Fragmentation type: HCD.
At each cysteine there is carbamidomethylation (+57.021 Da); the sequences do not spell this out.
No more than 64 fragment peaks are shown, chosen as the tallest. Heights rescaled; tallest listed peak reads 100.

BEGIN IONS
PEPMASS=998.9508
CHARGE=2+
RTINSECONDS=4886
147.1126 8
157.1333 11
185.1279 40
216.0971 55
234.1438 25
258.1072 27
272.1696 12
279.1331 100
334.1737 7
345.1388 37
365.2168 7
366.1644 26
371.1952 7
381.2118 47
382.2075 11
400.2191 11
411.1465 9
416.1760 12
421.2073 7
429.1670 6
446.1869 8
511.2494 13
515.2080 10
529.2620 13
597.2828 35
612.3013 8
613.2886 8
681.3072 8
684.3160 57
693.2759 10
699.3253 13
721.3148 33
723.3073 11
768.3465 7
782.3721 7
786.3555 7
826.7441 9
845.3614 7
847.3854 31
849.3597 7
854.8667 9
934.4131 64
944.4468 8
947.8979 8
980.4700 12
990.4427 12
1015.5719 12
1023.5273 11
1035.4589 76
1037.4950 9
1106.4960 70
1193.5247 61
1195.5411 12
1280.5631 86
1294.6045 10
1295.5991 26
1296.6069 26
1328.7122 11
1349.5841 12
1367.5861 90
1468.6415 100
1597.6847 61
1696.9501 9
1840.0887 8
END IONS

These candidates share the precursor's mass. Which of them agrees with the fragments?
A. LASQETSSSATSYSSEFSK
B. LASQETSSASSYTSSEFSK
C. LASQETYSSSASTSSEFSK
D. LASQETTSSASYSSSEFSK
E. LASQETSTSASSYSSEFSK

A, that is, LASQETSSSATSYSSEFSK.

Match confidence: very strong, 99%
Ions assigned:
147.1126 → y1
234.1438 → y2
381.2118 → y3
597.2828 → y5
684.3160 → y6
847.3854 → y7
934.4131 → y8
1035.4589 → y9
1106.4960 → y10
1193.5247 → y11
1280.5631 → y12
1367.5861 → y13
1468.6415 → y14
1597.6847 → y15
185.1279 → b2
400.2191 → b4
529.2620 → b5
1349.5841 → y13-H2O
854.8667 → y16-NH3^2
382.2075 → b4-H2O
511.2494 → b5-H2O
612.3013 → b6-H2O
613.2886 → b6-NH3
699.3253 → b7-H2O
786.3555 → b8-H2O
157.1333 → a2
990.4427 → prec-NH3^2
216.0971 → SQ internal
258.1072 → QE internal
345.1388 → SQE internal
416.1760 → ASQE internal
446.1869 → SQET internal